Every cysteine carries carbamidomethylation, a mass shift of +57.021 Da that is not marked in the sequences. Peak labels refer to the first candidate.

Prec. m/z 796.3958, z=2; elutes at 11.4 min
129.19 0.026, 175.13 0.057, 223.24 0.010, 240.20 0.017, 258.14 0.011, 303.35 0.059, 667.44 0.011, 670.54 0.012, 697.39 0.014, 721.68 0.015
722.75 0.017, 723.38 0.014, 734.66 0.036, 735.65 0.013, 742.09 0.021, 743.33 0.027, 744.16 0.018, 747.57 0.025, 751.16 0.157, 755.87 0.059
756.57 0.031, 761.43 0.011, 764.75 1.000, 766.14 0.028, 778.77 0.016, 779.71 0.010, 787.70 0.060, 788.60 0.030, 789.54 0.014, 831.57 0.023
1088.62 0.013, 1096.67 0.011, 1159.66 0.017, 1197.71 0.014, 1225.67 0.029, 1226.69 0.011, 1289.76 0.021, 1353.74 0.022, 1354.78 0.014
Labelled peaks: 175.13 y1+ | 303.35 y2+ | 743.33 b6-H2O+ | 761.43 b6+ | 787.70 precursor-H2O++ | 831.57 y7+ | 1289.76 b11+
Leading candidate: M[+15.9949]REAQEASLQEKR [probable, 90%]
Modified residues: oxidation on M1 | Monoisotopic mass: 1590.7784 Da | Precursor error: -0.9 ppm | Explained intensity: 13% | Backbone bonds with an ion: 3 of 12 | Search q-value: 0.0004 | Observed mass: 1590.777 Da | Order not fixed by the main ion series: M1-E6, A7-E11

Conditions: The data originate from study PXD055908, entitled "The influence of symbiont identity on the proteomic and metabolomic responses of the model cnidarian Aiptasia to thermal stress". The sample derives from Exaiptasia diaphana. Recorded for this sample: material: host tissue fraction (symbionts removed). The proteins were cleaved with trypsin. Instrument: Orbitrap Fusion Lumos (fragmentation by HCD). Fragment tolerance: 0.5 m/z.